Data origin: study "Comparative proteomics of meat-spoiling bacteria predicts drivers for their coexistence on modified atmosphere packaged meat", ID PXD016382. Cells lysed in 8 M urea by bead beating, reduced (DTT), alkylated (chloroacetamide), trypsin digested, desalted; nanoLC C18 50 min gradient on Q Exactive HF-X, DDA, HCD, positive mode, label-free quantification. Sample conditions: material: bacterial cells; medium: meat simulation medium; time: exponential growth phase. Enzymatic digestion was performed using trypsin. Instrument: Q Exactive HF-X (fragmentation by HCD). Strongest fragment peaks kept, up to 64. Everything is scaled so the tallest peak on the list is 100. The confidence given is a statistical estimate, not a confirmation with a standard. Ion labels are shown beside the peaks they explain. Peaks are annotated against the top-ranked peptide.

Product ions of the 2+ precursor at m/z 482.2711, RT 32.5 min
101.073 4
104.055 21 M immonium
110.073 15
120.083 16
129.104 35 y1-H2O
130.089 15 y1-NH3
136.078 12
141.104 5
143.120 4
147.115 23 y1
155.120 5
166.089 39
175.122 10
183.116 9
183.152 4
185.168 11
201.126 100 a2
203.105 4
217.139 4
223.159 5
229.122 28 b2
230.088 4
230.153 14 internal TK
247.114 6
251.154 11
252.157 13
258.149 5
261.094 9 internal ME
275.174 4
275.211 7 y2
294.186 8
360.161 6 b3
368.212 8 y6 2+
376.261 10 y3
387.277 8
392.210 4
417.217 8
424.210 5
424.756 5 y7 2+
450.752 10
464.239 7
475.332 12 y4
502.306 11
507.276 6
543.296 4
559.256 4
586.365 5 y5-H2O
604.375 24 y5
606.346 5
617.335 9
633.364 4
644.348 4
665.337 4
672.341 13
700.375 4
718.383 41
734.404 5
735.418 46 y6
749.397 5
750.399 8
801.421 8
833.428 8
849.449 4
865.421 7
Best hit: DLMEVTKK (99%)
Elemental formula: C41H74N10O14S; Calculated mass: 962.5107 Da; Intensity explained: 48%; Cleavages seen: 7 of 7; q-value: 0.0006; Protein: Chorismate mutase (CKN69_04955, A0A5F0MFP6); Neutral mass: 962.528 Da; Order not shown by the fragments: none